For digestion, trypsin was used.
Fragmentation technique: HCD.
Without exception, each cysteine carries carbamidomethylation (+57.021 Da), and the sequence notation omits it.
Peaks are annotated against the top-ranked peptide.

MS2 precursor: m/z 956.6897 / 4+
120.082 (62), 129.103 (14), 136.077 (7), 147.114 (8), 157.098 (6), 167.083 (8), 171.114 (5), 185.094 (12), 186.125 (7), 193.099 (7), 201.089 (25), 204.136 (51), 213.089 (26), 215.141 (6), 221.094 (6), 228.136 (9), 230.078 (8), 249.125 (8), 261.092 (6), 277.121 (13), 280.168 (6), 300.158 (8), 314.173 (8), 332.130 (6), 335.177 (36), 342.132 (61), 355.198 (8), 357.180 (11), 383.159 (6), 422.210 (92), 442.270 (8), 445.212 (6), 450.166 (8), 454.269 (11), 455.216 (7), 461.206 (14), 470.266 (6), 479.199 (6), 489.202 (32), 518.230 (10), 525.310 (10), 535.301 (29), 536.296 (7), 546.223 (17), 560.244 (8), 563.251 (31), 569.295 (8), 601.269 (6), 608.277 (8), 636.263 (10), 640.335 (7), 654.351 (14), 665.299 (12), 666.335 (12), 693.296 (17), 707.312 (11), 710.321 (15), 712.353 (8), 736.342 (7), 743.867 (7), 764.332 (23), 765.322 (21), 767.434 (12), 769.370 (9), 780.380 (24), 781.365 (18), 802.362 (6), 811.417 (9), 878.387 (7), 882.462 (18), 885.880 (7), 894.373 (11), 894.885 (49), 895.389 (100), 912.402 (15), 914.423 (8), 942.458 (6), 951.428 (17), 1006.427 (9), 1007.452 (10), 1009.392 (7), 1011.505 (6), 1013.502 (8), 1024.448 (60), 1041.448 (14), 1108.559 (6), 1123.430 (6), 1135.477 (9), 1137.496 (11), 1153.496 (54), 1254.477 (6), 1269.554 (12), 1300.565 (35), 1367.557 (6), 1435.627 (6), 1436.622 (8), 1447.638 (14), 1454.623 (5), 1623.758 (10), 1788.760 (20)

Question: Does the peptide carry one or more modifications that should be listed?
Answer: No, none to report.

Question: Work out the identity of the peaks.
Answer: 147.114 = y1+ +K | 204.136 = y2+ +G | 335.177 = y3+ +M | 422.210 = y4+ +S | 535.301 = y5+ +L | 666.335 = y6+ +M | 780.380 = y7+ +N | 1024.448 = y9+ +ED | 1153.496 = y10+ +E | 1300.565 = y11+ +F | 1447.638 = y12+ +F | 1788.760 = y15+ +PDE | 894.885 = y15++ | 951.428 = y16++ +L | 221.094 = b2+ +GY | 450.166 = b4+ +DN | 563.251 = b5+ +L | 710.321 = b6+ +F | 781.365 = b7+ +A | 912.402 = b8+ +M | 1041.448 = b9+ +E | 1269.554 = b11+ +ID | 1623.758 = b15+ | 129.103 = y1-H2O+ | 186.125 = y2-H2O+ | 878.387 = y8-NH3+ | 1135.477 = y10-H2O+ | 885.880 = y15-H2O++ | 546.223 = b5-NH3+ | 693.296 = b6-NH3+ | 764.332 = b7-NH3+ | 1137.496 = b10-NH3+ | 1435.627 = b13-H2O+ | 1436.622 = b13-NH3+ | 193.099 = a2+ | 157.098 = int GV | 167.083 = int PS-H2O | 171.114 = int LG | 185.094 = int PS | 201.089 = int AE | 213.089 = int DP | 228.136 = int NL | 230.078 = int DN | 249.125 = int EF-CO | 261.092 = int ME | 277.121 = int EF | 300.158 = int VAE | 314.173 = int AEL | 332.130 = int AME | 342.132 = int PDE | 355.198 = int PSLG | 357.180 = int GVAE | 445.212 = int AMEI | 454.269 = int PSLGV | 455.216 = int EIDP | 479.199 = int FAME | 489.202 = int MEID | 525.310 = int PSLGVA | 120.082 = imm(F) | 136.077 = imm(Y) | 895.389 = y15++ 13C

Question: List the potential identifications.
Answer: GYDNLFAMEIDPSLGVAELPDEFFEEDNMLSMGK
Confidence: almost certain

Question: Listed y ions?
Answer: y1, y2, y3, y4, y5, y6, y7, y9, y10, y11, y12, y15 and y16.

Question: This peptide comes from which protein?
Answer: ATPase GET3 (GET3, O43681), residues 96 to 129.

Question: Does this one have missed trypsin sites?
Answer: The peptide contains none.

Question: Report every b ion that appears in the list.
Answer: b2, b4, b5, b6, b7, b8, b9, b11 and b15.